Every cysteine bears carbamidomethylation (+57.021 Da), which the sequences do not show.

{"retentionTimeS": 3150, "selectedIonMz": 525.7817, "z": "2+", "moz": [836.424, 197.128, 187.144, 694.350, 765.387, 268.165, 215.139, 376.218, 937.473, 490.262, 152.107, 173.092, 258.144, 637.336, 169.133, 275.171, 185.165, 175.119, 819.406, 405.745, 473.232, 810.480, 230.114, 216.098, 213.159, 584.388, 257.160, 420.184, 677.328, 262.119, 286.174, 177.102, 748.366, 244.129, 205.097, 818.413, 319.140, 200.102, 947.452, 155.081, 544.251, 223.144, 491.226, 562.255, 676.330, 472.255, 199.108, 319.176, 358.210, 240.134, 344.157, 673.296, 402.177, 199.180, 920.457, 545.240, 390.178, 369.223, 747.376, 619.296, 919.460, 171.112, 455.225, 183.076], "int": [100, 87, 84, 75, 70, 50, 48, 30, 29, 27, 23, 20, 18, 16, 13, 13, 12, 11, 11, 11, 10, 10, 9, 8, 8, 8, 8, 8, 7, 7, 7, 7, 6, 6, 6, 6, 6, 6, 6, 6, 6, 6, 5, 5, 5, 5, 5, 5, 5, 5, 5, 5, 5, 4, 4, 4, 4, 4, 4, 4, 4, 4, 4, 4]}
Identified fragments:
mz,ion
155.081,internal TA-H2O
173.092,internal TA
177.102,internal GF-CO
187.144,a2
197.128,b2-H2O
200.102,internal AAG
205.097,internal GF
215.139,b2
216.098,internal NT
230.114,internal TQ
244.129,internal TAA
257.160,y2-H2O
258.144,y2-NH3
262.119,internal FN
268.165,b3-H2O
275.171,y2
286.174,b3
319.140,internal GFN
344.157,internal NTQ
358.210,y3-H2O
376.218,y3
390.178,internal AGFN
472.255,y4-H2O
473.232,y4-NH3
490.262,y4
491.226,internal FNTQ
677.328,y6-NH3
694.350,y6
747.376,y7-H2O
748.366,y7-NH3
765.387,y7
818.413,y8-H2O
836.424,y8
919.460,y9-H2O
920.457,y9-H2O iso1
937.473,y9
Call: LTAAGFNTQK - 99%
Modifications: none
Formula: C46H75N13O15
Calculated monoisotopic mass: 1049.5506 Da
Error: -1.6 ppm
Bond coverage: 7 of 9
Species: Ruegeria pomeroyi
Observed mass: 1049.549 Da
Residues the ladder does not order: G5-F6, Q9-K10

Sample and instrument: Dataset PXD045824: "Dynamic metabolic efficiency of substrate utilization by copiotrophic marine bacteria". The study covers Alteromonas macleodii and Ruegeria pomeroyi DSS-3. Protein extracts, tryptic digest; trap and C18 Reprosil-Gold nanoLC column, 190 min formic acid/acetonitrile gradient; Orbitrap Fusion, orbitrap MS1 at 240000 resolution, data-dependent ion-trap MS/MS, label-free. Experimental condition: strain: DSS-3; material: cells; medium: acetate. Proteolytic enzyme: trypsin. MS/MS acquired on Orbitrap Fusion.